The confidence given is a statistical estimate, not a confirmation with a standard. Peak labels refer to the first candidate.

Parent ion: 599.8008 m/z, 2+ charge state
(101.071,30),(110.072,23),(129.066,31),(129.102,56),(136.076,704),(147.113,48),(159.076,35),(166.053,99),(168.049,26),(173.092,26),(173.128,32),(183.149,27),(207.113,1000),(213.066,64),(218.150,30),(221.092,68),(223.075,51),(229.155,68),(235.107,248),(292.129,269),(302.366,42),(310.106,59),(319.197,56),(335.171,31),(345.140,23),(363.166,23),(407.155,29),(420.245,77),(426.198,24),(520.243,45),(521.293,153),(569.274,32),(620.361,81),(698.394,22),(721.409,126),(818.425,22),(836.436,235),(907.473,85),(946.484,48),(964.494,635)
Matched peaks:
147.113,y_1 +K
218.150,y_2 +A
319.197,y_3 +T
420.245,y_4 +T
521.293,y_5 +T
620.361,y_6 +V
721.409,y_7 +T
836.436,y_8 +D
907.473,y_9 +A
964.494,y_10 +G
235.107,b_2 +AY
292.129,b_3 +G
363.166,b_4 +A
129.102,y_1-18
818.425,y_8-18
946.484,y_10-18
207.113,a_2
335.171,a_4
101.071,int GA-28
129.066,int GA
173.092,int TA
221.092,int YG
345.140,int GADT
407.155,int YGAD
136.076,imm(Y)
Possible peptides: {"AYGADTVTTTAK": 0.99}
PTMs: none | Error: -0.6 ppm | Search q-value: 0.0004 | Protein match: Chemiosmotic efflux system protein A-like protein (lpg1029, Q5ZWQ6) | Species: Legionella pneumophila | Precursor neutral mass: 1197.587 Da | Residues whose order the peaks leave open: A1-Y2

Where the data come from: The origin of the sample is Legionella pneumophila. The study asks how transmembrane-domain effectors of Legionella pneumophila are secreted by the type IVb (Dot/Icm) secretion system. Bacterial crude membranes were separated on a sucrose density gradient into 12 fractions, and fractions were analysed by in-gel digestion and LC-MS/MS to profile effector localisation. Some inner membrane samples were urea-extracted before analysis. The proteins were cleaved with trypsin. Note that the data were acquired on Q Exactive with HCD fragmentation.